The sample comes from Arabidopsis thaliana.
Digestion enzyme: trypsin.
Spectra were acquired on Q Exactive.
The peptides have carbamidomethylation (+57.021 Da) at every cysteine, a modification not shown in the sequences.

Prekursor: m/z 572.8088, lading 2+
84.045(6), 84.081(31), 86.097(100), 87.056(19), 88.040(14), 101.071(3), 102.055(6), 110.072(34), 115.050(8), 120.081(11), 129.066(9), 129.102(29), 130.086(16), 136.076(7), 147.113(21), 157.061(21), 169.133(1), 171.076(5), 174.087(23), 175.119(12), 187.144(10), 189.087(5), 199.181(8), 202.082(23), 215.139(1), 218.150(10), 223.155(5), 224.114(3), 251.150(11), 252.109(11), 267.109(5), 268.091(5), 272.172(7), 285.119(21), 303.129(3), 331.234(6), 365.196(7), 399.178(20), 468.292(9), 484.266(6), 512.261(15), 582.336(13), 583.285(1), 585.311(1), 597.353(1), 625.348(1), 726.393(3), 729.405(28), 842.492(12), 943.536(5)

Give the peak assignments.
84.081 imm K-NH3
86.097 imm L/I
87.056 a1
110.072 imm H
120.081 imm F
129.102 y1-H2O
130.086 y1-NH3
147.113 y1
171.076 internal ST-H2O
174.087 a2
187.144 internal TL-CO
189.087 internal ST
202.082 b2
215.139 internal TL
218.150 y2
223.155 internal HL-CO
224.114 internal NH-CO
251.150 internal HL
252.109 internal NH
285.119 b3-H2O
303.129 b3
331.234 y3
365.196 internal NHL
399.178 b7-NH3^2
468.292 y4
512.261 internal LFNH
582.336 y5
729.405 y6
842.492 y7
943.536 y8

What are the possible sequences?
NSTLFNHLAK
Est. probability: 99%

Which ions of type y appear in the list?
y1, y2, y3, y4, y5, y6, y7 and y8.

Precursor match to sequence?
Expected m/z 572.8091; deviation -0.5 ppm.

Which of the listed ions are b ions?
b2 and b3.